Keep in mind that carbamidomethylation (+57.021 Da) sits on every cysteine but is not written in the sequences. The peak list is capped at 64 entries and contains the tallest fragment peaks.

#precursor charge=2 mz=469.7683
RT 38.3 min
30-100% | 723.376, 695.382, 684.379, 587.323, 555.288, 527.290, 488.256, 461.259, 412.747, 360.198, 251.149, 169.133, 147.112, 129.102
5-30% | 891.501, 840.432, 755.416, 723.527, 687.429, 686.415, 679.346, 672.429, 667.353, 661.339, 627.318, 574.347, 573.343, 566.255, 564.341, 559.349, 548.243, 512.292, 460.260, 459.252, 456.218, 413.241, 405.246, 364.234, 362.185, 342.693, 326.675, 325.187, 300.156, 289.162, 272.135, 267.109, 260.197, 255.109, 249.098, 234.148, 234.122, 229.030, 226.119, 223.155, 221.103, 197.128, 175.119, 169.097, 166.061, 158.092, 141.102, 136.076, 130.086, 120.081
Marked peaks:
129.102	y1-18
130.086	y1-17
147.112	y1
249.098	b2-18
260.197	y2
267.109	b2
362.185	b3-18
405.246	y7(2+)
461.259	p-17(2+)
548.243	b5-18
559.349	y5
566.255	b5
661.339	b6-18
672.429	y6
679.346	b6
Assignment: EHIEGLLK, 99%
Modified residues: none
Monoisotopic mass: 937.5233 Da
Share of listed intensity explained: 18%
Backbone bonds with an ion: 6 of 7
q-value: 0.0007
Protein: Sestrin-1 (SESN1, Q9Y6P5)
Position in protein: 181-188
Species: Homo sapiens
Precursor neutral mass: 937.522 Da
Probable second peptide in the scan: DRPSVPAPVQAGGR [z=3] - y1 175.119, b2 272.135, y3 289.162, y4 360.198, b4 456.218, y5 488.256, b5 555.288, y6 587.323, y7 684.379, b7 723.376, y8 755.416

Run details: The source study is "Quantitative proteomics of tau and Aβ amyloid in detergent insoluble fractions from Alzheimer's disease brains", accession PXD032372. Sample: Homo sapiens. Conditions of this sample: material: frontal cortex; clinical group: Alzheimer's disease. Cleavage enzyme: trypsin. How were the spectra acquired? On Orbitrap Eclipse, using HCD.